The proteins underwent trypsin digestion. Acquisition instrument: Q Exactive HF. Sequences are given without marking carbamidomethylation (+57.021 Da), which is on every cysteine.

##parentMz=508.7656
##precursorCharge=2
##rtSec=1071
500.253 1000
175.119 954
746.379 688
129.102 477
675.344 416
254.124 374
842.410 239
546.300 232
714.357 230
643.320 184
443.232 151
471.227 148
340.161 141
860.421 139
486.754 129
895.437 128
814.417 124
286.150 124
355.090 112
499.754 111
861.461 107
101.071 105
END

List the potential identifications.
- NRAETAAQR (0.99)

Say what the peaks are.
175.119: y1, 546.300: y5, 675.344: y6, 746.379: y7, 471.227: b4, 643.320: b6, 714.357: b7, 842.410: b8, 286.150: y2-NH3, 443.232: y8-NH3^2, 254.124: b2-NH3, 814.417: a8, 499.754: prec-H2O^2, 500.253: prec-NH3^2, 101.071: Q immonium

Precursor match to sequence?
The computed m/z is 508.7652; the error is therefore +0.7 ppm.

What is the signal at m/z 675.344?
Ion: y6. m/z: 675.344. Corresponds to the last 6 residues (ETAAQR), charge 1+.

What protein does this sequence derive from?
Rap1 GTPase-activating protein 1 (RAP1GAP, P47736), residues 550 to 558.